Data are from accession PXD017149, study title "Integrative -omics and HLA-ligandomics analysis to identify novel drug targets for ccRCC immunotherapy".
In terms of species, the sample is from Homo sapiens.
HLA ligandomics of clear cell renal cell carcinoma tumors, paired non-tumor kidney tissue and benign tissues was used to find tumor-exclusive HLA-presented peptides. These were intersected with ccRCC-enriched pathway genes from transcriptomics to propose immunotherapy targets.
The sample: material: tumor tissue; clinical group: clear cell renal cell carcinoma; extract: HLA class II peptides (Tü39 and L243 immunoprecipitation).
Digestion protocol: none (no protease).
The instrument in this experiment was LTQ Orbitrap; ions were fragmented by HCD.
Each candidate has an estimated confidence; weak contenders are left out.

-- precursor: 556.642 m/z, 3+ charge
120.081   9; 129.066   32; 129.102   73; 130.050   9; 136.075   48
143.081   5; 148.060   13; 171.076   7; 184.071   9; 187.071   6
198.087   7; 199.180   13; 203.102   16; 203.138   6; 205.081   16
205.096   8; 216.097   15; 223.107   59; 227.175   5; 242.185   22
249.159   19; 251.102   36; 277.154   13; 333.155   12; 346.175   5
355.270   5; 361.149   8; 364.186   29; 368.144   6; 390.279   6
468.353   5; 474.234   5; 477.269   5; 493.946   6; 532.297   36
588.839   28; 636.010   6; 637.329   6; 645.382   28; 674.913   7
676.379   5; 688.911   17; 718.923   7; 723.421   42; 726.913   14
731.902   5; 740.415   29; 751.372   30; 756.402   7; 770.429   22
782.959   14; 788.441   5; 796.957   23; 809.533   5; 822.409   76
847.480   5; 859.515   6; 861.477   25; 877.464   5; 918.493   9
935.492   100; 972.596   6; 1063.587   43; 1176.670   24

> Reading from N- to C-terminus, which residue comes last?
Glutamate (E).

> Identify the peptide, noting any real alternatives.
GASYILKLANRLYGE
Assignment confidence: 99%

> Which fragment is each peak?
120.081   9 unassigned; 129.066   32 b2; 129.102   73 unassigned; 130.050   9 y1-H2O; 136.075   48 imm. Y
143.081   5 unassigned; 148.060   13 y1; 171.076   7 unassigned; 184.071   9 unassigned; 187.071   6 y2-H2O
198.087   7 b3-H2O; 199.180   13 IL-CO internal; 203.102   16 unassigned; 203.138   6 unassigned; 205.081   16 y2
205.096   8 unassigned; 216.097   15 b3; 223.107   59 SY-CO internal; 227.175   5 IL internal; 242.185   22 LK internal
249.159   19 YI-CO internal; 251.102   36 SY internal; 277.154   13 YI internal; 333.155   12 unassigned; 346.175   5 SYI-H2O internal
355.270   5 ILK internal; 361.149   8 b4-H2O; 364.186   29 SYI internal; 368.144   6 y3; 390.279   6 unassigned
468.353   5 ILKL internal; 474.234   5 b5-H2O; 477.269   5 SYIL internal; 493.946   6 unassigned; 532.297   36 y9++
588.839   28 y10++; 636.010   6 unassigned; 637.329   6 y5; 645.382   28 y11++; 674.913   7 unassigned
676.379   5 unassigned; 688.911   17 unassigned; 718.923   7 unassigned; 723.421   42 b13-H2O++; 726.913   14 y12++
731.902   5 unassigned; 740.415   29 unassigned; 751.372   30 y6; 756.402   7 unassigned; 770.429   22 y13++
782.959   14 unassigned; 788.441   5 unassigned; 796.957   23 unassigned; 809.533   5 unassigned; 822.409   76 y7
847.480   5 unassigned; 859.515   6 unassigned; 861.477   25 unassigned; 877.464   5 unassigned; 918.493   9 unassigned
935.492   100 y8; 972.596   6 unassigned; 1063.587   43 y9; 1176.670   24 y10

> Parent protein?
Leukocyte elastase inhibitor (SERPINB1, P30740), residues 81 to 95.